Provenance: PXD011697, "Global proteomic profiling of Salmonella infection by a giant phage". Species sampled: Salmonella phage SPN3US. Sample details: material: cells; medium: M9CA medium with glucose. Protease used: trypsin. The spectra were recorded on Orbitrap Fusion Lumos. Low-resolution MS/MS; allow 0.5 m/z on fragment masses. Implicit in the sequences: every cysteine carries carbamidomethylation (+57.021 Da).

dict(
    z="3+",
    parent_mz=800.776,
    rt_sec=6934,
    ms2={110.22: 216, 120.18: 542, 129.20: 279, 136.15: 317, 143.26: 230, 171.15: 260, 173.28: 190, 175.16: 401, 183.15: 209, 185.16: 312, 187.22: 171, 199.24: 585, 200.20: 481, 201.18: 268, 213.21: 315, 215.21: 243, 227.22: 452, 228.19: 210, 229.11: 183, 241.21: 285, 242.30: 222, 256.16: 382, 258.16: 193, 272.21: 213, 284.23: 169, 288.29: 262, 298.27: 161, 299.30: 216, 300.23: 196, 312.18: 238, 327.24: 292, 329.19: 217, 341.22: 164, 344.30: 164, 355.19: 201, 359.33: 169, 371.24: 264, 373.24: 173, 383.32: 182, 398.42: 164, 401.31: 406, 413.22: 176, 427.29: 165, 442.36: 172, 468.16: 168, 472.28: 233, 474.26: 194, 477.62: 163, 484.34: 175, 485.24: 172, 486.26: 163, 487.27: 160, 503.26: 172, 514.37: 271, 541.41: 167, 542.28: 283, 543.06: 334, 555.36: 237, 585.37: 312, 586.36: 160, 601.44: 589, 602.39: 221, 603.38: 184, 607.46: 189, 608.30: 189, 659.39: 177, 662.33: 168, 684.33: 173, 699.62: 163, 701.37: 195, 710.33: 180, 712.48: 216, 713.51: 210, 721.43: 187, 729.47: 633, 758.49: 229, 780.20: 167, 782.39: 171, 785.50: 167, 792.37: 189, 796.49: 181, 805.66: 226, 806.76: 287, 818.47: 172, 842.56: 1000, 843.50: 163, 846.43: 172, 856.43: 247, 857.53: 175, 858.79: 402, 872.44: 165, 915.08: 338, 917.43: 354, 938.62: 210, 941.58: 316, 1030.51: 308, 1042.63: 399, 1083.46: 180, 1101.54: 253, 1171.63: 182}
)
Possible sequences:
- AALAFEQDAIAQETVLQSLLLR [99%]
Mods: none
Formula: C107H178N28O34
Intensity explained: 31%
Backbone bonds with an ion: 17 of 21
Identified fragments: 120.18 imm(F) | 175.16 y1 | 256.16 b3 | 288.29 y2 | 327.24 b4 | 383.32 y3-H2O | 401.31 y3 | 474.26 b5 | 514.37 y4 | 601.44 y5 | 602.39 y5 iso1 | 712.48 y6-NH3 | 729.47 y6 | 842.56 y7 | 843.50 y7 iso1 | 846.43 b8 | 917.43 b9 | 941.58 y8 | 1030.51 b10 | 1042.63 y9 | 1101.54 b11 | 1171.63 y10